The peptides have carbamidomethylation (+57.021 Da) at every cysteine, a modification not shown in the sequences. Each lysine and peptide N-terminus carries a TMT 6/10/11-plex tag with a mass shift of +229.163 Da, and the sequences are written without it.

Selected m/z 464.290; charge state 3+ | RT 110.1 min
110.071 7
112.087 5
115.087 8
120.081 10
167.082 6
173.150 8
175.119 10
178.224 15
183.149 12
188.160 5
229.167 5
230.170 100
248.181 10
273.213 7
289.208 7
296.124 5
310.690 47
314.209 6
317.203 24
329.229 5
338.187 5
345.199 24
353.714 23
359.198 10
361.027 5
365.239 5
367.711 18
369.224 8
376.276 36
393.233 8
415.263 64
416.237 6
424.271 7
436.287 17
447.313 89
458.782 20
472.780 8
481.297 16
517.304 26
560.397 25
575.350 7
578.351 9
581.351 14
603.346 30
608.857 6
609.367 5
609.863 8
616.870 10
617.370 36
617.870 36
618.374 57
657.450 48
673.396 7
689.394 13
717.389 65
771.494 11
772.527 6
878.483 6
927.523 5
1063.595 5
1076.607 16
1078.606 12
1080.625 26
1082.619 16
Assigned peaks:
- 112.087: Imm-R-NH3
- 120.081: Imm-F
- 230.170: whole tag
- 289.208: a1
- 310.690: b3^2
- 317.203: b1
- 329.229: y4^2
- 359.198: b4-NH3^2
- 367.711: b4^2
- 376.276: y1
- 416.237: b5^2
- 447.313: y2
- 472.780: b6^2
- 560.397: y3
- 603.346: b3-NH3
- 657.450: y4
- 717.389: b4-NH3
- 771.494: y5
- 927.523: b6-NH3
Best candidate: SFRNPLAK, 0.99
Mods: only the fixed ones
Monoisotopic mass: 1389.8498 Da
Cleavages seen: 6 of 7
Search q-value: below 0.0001
Protein: Alpha-enolase (Eno1, P17182)
Protein positions: 427-434
Measured neutral mass: 1389.848 Da
Order not shown by the fragments: F2-R3

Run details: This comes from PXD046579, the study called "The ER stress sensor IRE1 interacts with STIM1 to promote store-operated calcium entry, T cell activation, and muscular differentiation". The sample under study is from Mus musculus. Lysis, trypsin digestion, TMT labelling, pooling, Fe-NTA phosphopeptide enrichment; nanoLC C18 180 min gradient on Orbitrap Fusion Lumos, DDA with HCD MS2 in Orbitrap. Sample details: strain: mouse embryonic fibroblasts; material: cells; medium: 25 mM glucose medium; extract: Fe-NTA phosphopeptide enrichment; mixed genotypes: IRE1 knockout and IRE1 knockout with IRE1-HA re-expression. Proteolysis: trypsin. Precursors were fragmented using HCD; instrument: Orbitrap Fusion Lumos.